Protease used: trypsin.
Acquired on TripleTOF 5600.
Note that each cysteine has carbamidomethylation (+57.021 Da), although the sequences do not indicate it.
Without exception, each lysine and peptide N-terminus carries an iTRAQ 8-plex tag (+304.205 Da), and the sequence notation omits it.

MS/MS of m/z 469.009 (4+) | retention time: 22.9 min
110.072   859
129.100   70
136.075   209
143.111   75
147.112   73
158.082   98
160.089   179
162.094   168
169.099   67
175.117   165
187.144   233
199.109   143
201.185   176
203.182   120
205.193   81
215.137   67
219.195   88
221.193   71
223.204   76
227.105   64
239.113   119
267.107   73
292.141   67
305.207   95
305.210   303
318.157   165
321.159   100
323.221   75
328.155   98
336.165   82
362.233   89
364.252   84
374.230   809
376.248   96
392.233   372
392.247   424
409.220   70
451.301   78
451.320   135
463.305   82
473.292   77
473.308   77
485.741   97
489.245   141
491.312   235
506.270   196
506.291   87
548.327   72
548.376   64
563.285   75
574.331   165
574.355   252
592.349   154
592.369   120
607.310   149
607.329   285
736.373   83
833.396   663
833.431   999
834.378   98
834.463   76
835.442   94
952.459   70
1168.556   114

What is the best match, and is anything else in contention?
SVTLPTHPETPAYR (prob. 0.99)

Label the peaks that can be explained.
110.072 Imm-H | 136.075 Imm-Y | 169.099 internal PA | 175.117 y1 | 187.144 internal TL-CO | 199.109 internal PT | 215.137 internal TL | 227.105 internal PE | 239.113 internal TH | 318.157 internal PTH-H2O | 321.159 y2-NH3 | 336.165 internal PTH | 364.252 a1 | 392.247 b1 | 409.220 y3 | 473.308 b2-H2O | 485.741 y8++ | 489.245 y4-NH3 | 491.312 b2 | 506.270 y4 | 574.355 b3-H2O | 592.369 b3 | 607.329 y5 | 736.373 y6 | 833.431 y7 | 952.459 y8-H2O | 1168.556 y10

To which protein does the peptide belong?
Acyl-CoA thioesterase 11 (ACOT11, A0ABI7YRC3), residues 511 to 524.

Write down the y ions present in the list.
y1, y3, y4, y5, y6, y7, y8 and y10.

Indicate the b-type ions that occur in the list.
b1, b2 and b3.

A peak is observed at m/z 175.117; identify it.
The peak at m/z 175.117 is assigned to y1, which represents the last residue (R), charge 1+.